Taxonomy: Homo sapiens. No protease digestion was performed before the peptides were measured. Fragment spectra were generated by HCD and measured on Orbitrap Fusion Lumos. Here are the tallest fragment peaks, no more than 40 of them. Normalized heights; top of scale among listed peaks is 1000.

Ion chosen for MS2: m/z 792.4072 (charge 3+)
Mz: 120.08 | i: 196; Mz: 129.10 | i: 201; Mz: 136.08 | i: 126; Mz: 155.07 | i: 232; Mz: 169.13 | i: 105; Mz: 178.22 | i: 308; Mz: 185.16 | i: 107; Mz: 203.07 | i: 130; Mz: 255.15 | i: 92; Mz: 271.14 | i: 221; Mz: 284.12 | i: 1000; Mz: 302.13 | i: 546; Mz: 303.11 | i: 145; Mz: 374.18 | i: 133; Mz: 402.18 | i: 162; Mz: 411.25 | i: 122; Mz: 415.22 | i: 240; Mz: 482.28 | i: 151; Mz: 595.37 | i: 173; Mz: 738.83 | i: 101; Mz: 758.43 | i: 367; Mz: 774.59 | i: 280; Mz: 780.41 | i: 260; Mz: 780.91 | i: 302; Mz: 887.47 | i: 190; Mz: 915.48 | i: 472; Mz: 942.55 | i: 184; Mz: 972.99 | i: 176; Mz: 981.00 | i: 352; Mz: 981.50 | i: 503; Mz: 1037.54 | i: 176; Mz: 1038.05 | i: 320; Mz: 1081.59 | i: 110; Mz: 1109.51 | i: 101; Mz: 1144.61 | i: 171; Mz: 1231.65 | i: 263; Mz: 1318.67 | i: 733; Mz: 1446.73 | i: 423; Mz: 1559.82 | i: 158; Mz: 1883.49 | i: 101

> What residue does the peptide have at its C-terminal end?
That is valine (V).

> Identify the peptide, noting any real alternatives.
DSVIMGNVLQSSSDAIYLARHV, probability 99%

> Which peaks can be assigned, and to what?
y2 +HV (255.15) | y3 +R (411.25) | y4 +A (482.28) | y5 +L (595.37) | y6 +Y (758.43) | y8 +AI (942.55) | y10 +SD (1144.61) | y11 +S (1231.65) | y12 +S (1318.67) | y13 +Q (1446.73) | y14 +L (1559.82) | y14++ (780.41) | y17++ +GNV (915.48) | y18++ +M (981.00) | y19++ +I (1037.54) | b2 +DS (203.07) | b3 +V (302.13) | b4 +I (415.22) | b3-H2O (284.12) | internal-GNV (271.14) | internal-MGN (303.11) | internal-MGNV (402.18) | immonium Y (136.08) | y14++ iso1 (780.91) | y18++ iso1 (981.50) | y19++ iso1 (1038.05)

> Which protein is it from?
3-ketoacyl-CoA thiolase, mitochondrial (ACAA2, P42765), residues 52 to 73.

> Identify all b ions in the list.
b2, b3 and b4.

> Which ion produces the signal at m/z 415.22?
m/z 415.22 is due to b4, that is, the first 4 residues (DSVI), charge 1+.